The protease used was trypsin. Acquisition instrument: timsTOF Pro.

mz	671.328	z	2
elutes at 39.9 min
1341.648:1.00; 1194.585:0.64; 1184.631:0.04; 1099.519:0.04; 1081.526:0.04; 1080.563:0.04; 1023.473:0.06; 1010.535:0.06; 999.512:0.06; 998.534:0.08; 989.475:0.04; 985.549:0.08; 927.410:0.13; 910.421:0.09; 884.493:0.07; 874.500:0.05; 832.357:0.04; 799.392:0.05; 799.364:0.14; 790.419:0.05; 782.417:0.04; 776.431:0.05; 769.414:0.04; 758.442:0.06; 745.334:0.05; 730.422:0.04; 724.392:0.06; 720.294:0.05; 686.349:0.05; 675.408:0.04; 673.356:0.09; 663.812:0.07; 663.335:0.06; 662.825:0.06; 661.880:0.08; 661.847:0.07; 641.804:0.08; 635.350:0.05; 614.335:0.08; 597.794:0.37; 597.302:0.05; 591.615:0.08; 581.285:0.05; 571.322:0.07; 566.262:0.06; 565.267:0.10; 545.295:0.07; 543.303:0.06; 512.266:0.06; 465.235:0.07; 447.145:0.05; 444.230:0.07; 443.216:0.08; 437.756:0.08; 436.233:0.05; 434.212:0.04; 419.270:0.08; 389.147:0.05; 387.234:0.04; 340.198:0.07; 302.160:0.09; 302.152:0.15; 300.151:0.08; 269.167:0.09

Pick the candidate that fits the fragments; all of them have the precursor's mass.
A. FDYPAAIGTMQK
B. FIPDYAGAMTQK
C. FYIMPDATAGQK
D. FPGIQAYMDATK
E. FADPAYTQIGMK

(D)
The number of matched b and y ions is 2 for A, 2 for B, 2 for C, 9 for D and 2 for E.

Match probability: 0.99
Peak annotations: {"1341.648": "parent", "1194.585": "y11", "597.794": "y11 2+", "302.152": "b3", "799.364": "y7", "927.410": "y8", "565.267": "y5", "614.335": "b6", "543.303": "b5", "1023.473": "b9", "662.825": "parent-NH3 2+", "597.302": "b6-NH3"}